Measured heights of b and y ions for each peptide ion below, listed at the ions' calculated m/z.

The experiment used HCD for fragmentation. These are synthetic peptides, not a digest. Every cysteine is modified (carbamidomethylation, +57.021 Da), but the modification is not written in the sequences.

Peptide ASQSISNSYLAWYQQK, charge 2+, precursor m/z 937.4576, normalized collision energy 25
1. (147.113 6) (y1)
2. (159.076 1) (b2)
3. (275.171 10) (y2)
4. (287.135 6) (b3)
5. (374.167 18) (b4)
6. (403.230 15) (y3)
7. (487.251 9) (b5)
8. (566.293 53) (y4)
9. (574.283 4) (b6)
10. (688.326 2) (b7)
11. (750.878 1) (y12^2+)
12. (752.373 44) (y5)
13. (775.358 5) (b8)
14. (823.410 48) (y6)
15. (858.423 6) (y14^2+)
16. (901.939 1) (y15^2+)
17. (936.494 28) (y7)
18. (938.421 2) (b9)
19. (1051.505 5) (b10)
20. (1099.557 25) (y8)
21. (1122.543 7) (b11)
22. (1186.589 22) (y9)
23. (1300.632 25) (y10)
24. (1308.622 6) (b12)
25. (1387.664 100) (y11)
26. (1471.685 2) (b13)
27. (1500.748 16) (y12)
28. (1587.780 19) (y13)

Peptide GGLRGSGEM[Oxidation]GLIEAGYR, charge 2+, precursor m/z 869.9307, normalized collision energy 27
1. (175.119 34) (y1)
2. (228.134 5) (b3)
3. (338.182 4) (y2)
4. (384.235 33) (b4)
5. (395.204 8) (y3)
6. (466.241 100) (y4)
7. (516.251 6) (b11^2+)
8. (528.289 5) (b6)
9. (595.283 18) (y5)
10. (637.314 7) (b13^2+)
11. (678.317 4) (y13^2+)
12. (701.343 6) (b15^2+)
13. (708.367 9) (y6)
14. (714.353 34) (b8)
15. (841.420 12) (y16^2+)
16. (878.473 21) (y8)
17. (1025.508 24) (y9)
18. (1031.494 5) (b11)
19. (1144.578 13) (b12)
20. (1211.573 10) (y11)
21. (1273.620 55) (b13)
22. (1298.604 6) (y12)
23. (1344.658 4) (b14)
24. (1355.626 23) (y13)
25. (1401.679 5) (b15)
26. (1564.742 13) (b16)

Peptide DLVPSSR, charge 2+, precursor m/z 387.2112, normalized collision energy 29
1. (175.119 19) (y1)
2. (223.622 13) (y4^2+)
3. (229.118 45) (b2)
4. (328.187 2) (b3)
5. (349.183 5) (y3)
6. (446.236 100) (y4)
7. (545.304 16) (y5)

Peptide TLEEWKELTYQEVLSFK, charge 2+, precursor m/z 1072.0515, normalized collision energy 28
1. (215.139 33) (b2)
2. (294.181 50) (y2)
3. (344.182 17) (b3)
4. (381.213 83) (y3)
5. (473.224 50) (b4)
6. (494.297 50) (y4)
7. (593.366 17) (y5)
8. (659.304 50) (b5)
9. (775.872 33) (b12^2+)
10. (787.398 17) (b6)
11. (835.943 67) (y13^2+)
12. (850.467 33) (y7)
13. (900.464 33) (y14^2+)
14. (916.441 50) (b7)
15. (964.986 50) (y15^2+)
16. (1013.530 50) (y8)
17. (1029.525 50) (b8)
18. (1114.578 83) (y9)
19. (1130.573 33) (b9)
20. (1227.662 67) (y10)
21. (1356.705 100) (y11)
22. (1484.800 50) (y12)

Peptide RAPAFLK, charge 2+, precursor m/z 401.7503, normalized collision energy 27
1. (147.113 49) (y1)
2. (228.146 2) (b2)
3. (260.197 18) (y2)
4. (272.156 2) (b5^2+)
5. (396.235 27) (b4)
6. (407.265 2) (y3)
7. (543.304 100) (b5)
8. (575.355 5) (y5)
9. (646.392 2) (y6)
10. (656.388 58) (b6)

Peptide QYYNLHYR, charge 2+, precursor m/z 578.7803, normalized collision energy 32
1. (175.119 37) (y1)
2. (292.129 9) (b2)
3. (338.182 45) (y2)
4. (351.688 5) (y5^2+)
5. (433.219 15) (y6^2+)
6. (475.241 64) (y3)
7. (514.751 5) (y7^2+)
8. (588.325 38) (y4)
9. (702.368 62) (y5)
10. (819.378 5) (b6)
11. (865.432 100) (y6)
12. (1028.495 20) (y7)